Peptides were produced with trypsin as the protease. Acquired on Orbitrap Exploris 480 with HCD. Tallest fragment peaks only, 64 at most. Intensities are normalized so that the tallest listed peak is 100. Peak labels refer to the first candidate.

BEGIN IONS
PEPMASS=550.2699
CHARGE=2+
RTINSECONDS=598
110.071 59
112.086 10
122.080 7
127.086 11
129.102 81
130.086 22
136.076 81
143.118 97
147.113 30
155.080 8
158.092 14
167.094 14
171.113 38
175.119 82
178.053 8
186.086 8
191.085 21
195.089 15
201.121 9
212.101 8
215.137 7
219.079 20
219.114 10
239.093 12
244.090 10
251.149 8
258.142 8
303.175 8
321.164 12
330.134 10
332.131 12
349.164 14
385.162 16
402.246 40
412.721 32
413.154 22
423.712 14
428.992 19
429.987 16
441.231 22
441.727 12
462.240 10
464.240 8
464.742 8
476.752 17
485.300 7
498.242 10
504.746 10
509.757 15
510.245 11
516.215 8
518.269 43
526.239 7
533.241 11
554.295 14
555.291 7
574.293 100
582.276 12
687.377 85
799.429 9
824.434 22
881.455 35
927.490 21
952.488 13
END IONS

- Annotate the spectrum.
  175.119: y1 +R | 303.175: y2 +Q | 402.246: y3 +V | 574.293: y5 +GD | 687.377: y6 +L | 824.434: y7 +H | 412.721: y7 2+ | 881.455: y8 +G | 441.231: y8 2+ | 952.488: y9 +A | 476.752: y9 2+ | 219.079: b2 +M(ox)A | 413.154: b4 +GH | 526.239: b5 +L | 158.092: y1-NH3 | 155.080: b2-CH4SO | 212.101: b3-CH4SO | 462.240: b5-CH4SO | 191.085: a2 | 385.162: a4 | 518.269: precursor-CH4SO 2+ | 143.118: int. LG-CO | 171.113: int. LG | 251.149: int. HL | 110.071: imm H | 112.086: imm R-NH3

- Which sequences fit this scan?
  M(ox)AGHLGDVQR
Confidence: very high, 99%
Also possible: none

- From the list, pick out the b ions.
  b2, b4 and b5.

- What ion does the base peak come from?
  That's y5 at m/z 574.293, in other words the last 5 residues (GDVQR), charge 1+.

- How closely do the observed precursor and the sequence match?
  By calculation the m/z is 550.2693, which means an error of +1.1 ppm.

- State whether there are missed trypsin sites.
  Zero missed sites.